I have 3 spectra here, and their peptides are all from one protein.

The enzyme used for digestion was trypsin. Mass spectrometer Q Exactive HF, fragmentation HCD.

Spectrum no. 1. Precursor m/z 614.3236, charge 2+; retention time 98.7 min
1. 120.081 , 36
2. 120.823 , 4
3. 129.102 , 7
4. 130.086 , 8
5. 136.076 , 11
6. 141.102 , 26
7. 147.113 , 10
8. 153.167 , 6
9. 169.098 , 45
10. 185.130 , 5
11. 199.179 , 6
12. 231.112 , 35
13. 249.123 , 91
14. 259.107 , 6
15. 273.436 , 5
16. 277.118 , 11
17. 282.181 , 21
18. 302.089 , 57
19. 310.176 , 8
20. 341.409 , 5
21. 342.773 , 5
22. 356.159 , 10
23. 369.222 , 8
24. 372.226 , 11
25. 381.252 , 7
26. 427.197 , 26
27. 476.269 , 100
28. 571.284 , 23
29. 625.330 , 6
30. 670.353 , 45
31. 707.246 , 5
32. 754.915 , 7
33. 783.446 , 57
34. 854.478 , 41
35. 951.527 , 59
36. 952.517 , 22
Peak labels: 120.081 imm(F); 129.102 y1-H2O; 130.086 y1-NH3; 136.076 imm(Y); 141.102 internal PA-CO; 147.113 y1; 169.098 internal PA; 185.130 internal AL; 249.123 a2; 259.107 b2-H2O; 277.118 b2; 282.181 internal PAL; 310.176 y2; 356.159 b3-H2O; 381.252 internal PALV; 427.197 b4-H2O; 476.269 y8^2; 571.284 y4; 670.353 y5; 783.446 y6; 854.478 y7; 951.527 y8
Peptide call: EFPALVNFYK
Confidence: 0.99
Alternatives: none close

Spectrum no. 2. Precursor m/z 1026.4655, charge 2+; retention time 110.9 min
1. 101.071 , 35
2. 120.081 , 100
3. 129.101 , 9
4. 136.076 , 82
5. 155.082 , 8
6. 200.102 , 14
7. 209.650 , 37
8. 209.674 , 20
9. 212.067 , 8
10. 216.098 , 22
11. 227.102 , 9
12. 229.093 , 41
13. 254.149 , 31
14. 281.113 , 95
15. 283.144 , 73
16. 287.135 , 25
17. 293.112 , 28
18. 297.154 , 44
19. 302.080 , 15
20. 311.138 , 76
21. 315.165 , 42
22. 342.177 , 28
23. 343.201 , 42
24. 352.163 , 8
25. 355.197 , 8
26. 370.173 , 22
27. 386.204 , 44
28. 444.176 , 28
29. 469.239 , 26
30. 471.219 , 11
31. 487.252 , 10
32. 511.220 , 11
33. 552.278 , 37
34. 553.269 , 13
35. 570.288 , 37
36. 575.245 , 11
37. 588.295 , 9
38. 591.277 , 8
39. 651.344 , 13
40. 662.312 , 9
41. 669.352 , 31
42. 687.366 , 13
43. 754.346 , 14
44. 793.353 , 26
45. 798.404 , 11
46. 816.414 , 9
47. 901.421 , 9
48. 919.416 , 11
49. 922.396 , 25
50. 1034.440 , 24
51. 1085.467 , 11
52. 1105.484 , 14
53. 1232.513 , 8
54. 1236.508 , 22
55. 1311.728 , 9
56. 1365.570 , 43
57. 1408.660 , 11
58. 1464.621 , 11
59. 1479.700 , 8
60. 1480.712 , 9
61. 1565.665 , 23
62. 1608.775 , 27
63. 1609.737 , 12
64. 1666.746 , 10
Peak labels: 101.071 imm(Q); 120.081 imm(F); 136.076 imm(Y); 200.102 internal QA; 216.098 internal SQ; 281.113 y2; 283.144 internal YF-CO; 287.135 internal SQA; 293.112 internal EY; 297.154 b3-H2O; 311.138 internal YF; 315.165 b3; 386.204 b4; 444.176 y3; 469.239 b5-H2O; 487.252 b5; 511.220 internal FAEY; 570.288 b6-H2O; 588.295 b6; 669.352 b7-H2O; 687.366 b7; 798.404 b8-H2O; 816.414 b8; 901.421 y7-H2O; 919.416 y7; 1034.440 y8; 1105.484 y9; 1236.508 y10; 1365.570 y11; 1408.660 b13; 1464.621 y12; 1479.700 b14; 1480.712 b14+i; 1565.665 y13; 1608.775 b15; 1666.746 y14
Peptide call: VSQATTVEMADKFAEYFD
Confidence: 0.99
Alternatives: none close

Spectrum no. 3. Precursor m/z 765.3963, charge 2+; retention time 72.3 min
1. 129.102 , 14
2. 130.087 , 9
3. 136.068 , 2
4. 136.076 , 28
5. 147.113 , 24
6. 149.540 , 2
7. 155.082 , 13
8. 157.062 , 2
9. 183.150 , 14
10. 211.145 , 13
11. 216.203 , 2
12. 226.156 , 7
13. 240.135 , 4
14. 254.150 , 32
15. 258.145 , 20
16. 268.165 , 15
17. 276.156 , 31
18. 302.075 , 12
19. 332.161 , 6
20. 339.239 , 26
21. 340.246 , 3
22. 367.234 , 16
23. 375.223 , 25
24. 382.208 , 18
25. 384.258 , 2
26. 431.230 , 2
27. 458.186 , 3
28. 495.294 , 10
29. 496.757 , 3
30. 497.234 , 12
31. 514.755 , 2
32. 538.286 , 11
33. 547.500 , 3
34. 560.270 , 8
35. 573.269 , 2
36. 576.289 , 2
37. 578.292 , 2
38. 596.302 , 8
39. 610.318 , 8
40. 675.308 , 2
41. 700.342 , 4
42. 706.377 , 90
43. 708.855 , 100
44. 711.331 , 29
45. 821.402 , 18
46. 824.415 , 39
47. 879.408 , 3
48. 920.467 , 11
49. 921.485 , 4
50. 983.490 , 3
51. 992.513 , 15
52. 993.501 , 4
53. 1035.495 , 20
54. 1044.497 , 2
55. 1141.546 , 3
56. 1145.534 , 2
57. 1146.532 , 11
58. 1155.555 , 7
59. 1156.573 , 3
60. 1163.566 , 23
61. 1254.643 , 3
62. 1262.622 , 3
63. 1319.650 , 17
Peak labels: 129.102 y1-H2O; 130.087 y1-NH3; 136.076 imm(Y); 147.113 y1; 155.082 internal PG; 183.150 a2; 211.145 b2; 254.150 internal PGV; 258.145 y2-H2O; 268.165 b3; 276.156 y2; 332.161 internal PAY; 339.239 a4; 367.234 b4; 375.223 y3; 382.208 internal PGVQ; 431.230 internal PAYV; 458.186 internal QDVD; 495.294 b5; 497.234 internal PGVQD; 538.286 y4; 560.270 internal PAYVE; 573.269 y10-H2O^2; 596.302 internal PGVQDV; 610.318 b6; 700.342 y13-NH3^2; 706.377 y6; 708.855 y13^2; 821.402 y7; 824.415 b8; 920.467 y8; 921.485 b9; 992.513 b10; 1035.495 y9; 1145.534 y10-H2O; 1146.532 y10-NH3; 1155.555 b11; 1163.566 y10; 1254.643 b12; 1262.622 y11; 1319.650 y12
Peptide call: IPGVQDVDPAYVEK
Confidence: 0.99
Alternatives: none close

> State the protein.
S9 family serine peptidase (BSQ49_04755, A0A3Q8CLR4, Liquorilactobacillus hordei).

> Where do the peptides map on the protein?
EFPALVNFYK (91-100), IPGVQDVDPAYVEK (155-168), VSQATTVEMADKFAEYFD (234-251).

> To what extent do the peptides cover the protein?
17% of the protein: 42 of 251 residues.